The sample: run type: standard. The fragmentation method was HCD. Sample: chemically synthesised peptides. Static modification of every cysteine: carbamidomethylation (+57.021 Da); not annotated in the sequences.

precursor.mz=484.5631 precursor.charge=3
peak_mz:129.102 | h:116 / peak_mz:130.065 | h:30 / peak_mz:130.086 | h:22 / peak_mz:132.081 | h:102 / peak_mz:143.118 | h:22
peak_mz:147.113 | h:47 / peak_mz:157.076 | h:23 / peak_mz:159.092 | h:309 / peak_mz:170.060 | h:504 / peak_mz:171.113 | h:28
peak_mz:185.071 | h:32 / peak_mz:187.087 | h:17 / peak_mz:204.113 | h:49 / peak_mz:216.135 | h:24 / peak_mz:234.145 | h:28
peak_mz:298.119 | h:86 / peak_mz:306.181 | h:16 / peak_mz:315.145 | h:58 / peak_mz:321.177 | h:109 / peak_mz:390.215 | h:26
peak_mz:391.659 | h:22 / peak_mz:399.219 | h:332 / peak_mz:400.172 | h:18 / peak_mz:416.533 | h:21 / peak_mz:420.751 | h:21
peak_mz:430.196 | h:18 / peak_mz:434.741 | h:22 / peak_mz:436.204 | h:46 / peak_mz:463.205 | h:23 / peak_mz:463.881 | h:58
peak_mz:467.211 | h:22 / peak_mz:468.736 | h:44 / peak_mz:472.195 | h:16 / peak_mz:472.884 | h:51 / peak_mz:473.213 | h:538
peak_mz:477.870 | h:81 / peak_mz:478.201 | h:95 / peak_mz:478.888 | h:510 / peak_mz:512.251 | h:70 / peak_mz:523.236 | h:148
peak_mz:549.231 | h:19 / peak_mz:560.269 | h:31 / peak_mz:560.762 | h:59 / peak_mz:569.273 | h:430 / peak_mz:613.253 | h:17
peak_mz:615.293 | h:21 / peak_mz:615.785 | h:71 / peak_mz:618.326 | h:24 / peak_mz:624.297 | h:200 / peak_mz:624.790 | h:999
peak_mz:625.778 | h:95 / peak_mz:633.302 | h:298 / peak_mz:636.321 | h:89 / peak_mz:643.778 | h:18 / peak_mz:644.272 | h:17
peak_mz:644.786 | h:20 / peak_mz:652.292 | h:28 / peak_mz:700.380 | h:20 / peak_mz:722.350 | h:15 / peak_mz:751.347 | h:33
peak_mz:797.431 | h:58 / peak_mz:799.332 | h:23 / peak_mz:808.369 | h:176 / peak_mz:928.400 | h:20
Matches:
1. WQNSKGDLSDSSK - high, 99%
Calculated monoisotopic mass: 1450.6688 Da | Explained intensity: 60% | Order not fixed by the main ion series: none
Fragment matches: [(129.102, "y1-18"), (130.086, "y1-17"), (147.113, "y1"), (159.092, "imm(W)"), (216.135, "y2-18"), (234.145, "y2"), (298.119, "b2-17"), (315.145, "b2"), (321.177, "y3"), (400.172, "b7-17^2"), (436.204, "y4"), (468.736, "y9^2"), (478.888, "precursor-17^3"), (512.251, "y10^2"), (523.236, "y5"), (560.269, "y11-18^2"), (560.762, "y11-17^2"), (569.273, "y11^2"), (624.297, "y12-18^2"), (624.790, "y12-17^2"), (633.302, "y12^2"), (636.321, "y6"), (751.347, "y7"), (799.332, "b7-17"), (808.369, "y8")]